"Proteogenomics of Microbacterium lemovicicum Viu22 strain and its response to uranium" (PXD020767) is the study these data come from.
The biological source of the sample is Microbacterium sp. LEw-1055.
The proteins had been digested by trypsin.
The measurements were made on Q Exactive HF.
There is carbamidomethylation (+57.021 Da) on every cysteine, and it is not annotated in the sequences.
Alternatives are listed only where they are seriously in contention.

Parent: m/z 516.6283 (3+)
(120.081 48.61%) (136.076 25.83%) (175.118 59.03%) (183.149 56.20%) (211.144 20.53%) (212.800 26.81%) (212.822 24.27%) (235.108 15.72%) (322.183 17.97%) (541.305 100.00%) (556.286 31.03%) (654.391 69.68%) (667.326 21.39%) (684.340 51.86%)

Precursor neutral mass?
The value is 1546.863 Da, the product of (m/z − 1.00728) and 3.

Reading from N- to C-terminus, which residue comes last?
R, that is, arginine.

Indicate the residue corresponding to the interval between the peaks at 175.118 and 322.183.
The spacing comes out at 147.065. That corresponds to phenylalanine (F), residue mass 147.068.

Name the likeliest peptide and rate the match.
GVRVEIPLQAYFR
Est. probability: 0.99

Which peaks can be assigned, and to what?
[(175.118, "y1 +R"), (322.183, "y2 +F"), (556.286, "y4 +AY"), (684.340, "y5 +Q"), (541.305, "b5"), (654.391, "b6 +I"), (667.326, "y5-17"), (183.149, "int(IP-28)"), (211.144, "int(IP)"), (235.108, "int(AY)"), (120.081, "imm. F"), (136.076, "imm. Y")]

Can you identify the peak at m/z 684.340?
The ion observed at m/z 684.340 is y5. It represents the last 5 residues (QAYFR), charge 1+.

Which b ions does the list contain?
b5 and b6.

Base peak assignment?
The annotation at m/z 541.305 is b5, which stands for the first 5 residues (GVRVE), charge 1+.